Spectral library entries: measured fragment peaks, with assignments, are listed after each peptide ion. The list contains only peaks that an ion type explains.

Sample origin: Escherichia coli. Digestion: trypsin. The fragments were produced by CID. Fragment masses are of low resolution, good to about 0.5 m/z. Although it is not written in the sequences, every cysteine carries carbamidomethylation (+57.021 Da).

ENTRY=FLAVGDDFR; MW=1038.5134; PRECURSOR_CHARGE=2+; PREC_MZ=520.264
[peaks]
* 233.15 -> 26 (a2),
* 261.12 -> 34 (b2),
* 322.17 -> 15 (y2),
* 332.13 -> 26 (b3),
* 431.21 -> 25 (b4),
* 432.27 -> 4 (b4 13C),
* 437.26 -> 5 (y3),
* 446.81 -> 9 (y8(2+)),
* 488.22 -> 7 (b5),
* 552.12 -> 5 (y4),
* 609.14 -> 69 (y5),
* 610.14 -> 15 (y5 13C),
* 708.27 -> 38 (y6),
* 709.32 -> 6 (y6 13C),
* 718.21 -> 12 (b7),
* 779.22 -> 100 (y7),
* 780.19 -> 27 (y7 13C)
Posterior probability: 0.99